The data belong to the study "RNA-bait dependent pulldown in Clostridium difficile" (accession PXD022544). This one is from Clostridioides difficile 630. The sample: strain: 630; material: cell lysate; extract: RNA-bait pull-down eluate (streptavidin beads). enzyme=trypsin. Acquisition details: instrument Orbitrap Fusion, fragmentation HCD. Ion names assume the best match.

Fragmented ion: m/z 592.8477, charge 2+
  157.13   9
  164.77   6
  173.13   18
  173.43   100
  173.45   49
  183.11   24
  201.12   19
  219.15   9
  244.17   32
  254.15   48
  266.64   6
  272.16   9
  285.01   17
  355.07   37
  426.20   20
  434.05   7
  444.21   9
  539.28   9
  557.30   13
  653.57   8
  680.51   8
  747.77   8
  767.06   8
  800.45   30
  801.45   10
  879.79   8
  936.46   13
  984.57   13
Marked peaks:
- 244.17: y2
- 800.45: y8
- 984.57: y10
- 201.12: b2
- 272.16: b3
- 557.30: b6
- 183.11: b2-H2O
- 254.15: b3-H2O
- 539.28: b6-H2O
- 173.13: a2
Best match: VTAIGDISALPK (high, 90%)
Chemical formula: C53H93N13O17; Calculated monoisotopic mass: 1183.6812 Da; Intensity explained: 40%; Bond coverage: 5 of 11; Protein: Isoprenyl transferase (uppS, Q185S4); Protein positions: 104-115; Measured neutral mass: 1183.681 Da